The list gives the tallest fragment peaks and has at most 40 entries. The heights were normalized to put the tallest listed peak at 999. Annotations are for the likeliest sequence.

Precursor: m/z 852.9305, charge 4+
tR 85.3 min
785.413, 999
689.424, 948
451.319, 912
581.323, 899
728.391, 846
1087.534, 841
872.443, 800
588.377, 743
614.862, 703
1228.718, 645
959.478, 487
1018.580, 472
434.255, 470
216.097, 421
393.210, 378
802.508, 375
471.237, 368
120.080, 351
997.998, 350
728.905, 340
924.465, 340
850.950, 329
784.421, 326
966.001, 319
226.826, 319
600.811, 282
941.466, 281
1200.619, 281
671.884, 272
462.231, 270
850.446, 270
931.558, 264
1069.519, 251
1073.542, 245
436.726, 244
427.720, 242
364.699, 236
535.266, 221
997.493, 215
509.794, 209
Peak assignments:
y1: 451.319
y2: 588.377
y3: 689.424
y4: 802.508
y5: 931.558
y6: 1018.580
y6^2: 509.794
y8: 1228.718
y8^2: 614.862
y9^2: 671.884
y10^2: 728.905
y12^2: 850.446
y14^2: 997.493
b1: 434.255
b2: 581.323
b3: 728.391
b4: 785.413
b5: 872.443
b6: 959.478
b7: 1087.534
b8: 1200.619
y11-17^2: 784.421
b6-18: 941.466
b7-18: 1069.519
int. SQ: 216.097
immonium F: 120.080
y12^2+i: 850.950
y14^2+i: 997.998
Matches:
- (tmtpro)-EFFGSSQLSQFM(ox)DQNNPLSEITHK(tmtpro) [very strong]
Molecular formula: C138[13C]14H232N34[15N]4O48S | Monoisotopic mass: 3407.6953 Da | Precursor mass error: -0.7 ppm | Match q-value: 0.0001 | Order taken from the database: S9-Q10, F11-M12, D13-Q14, P17-L18

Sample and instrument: Proteolysis was carried out with trypsin. MS instrument: Orbitrap Fusion Lumos.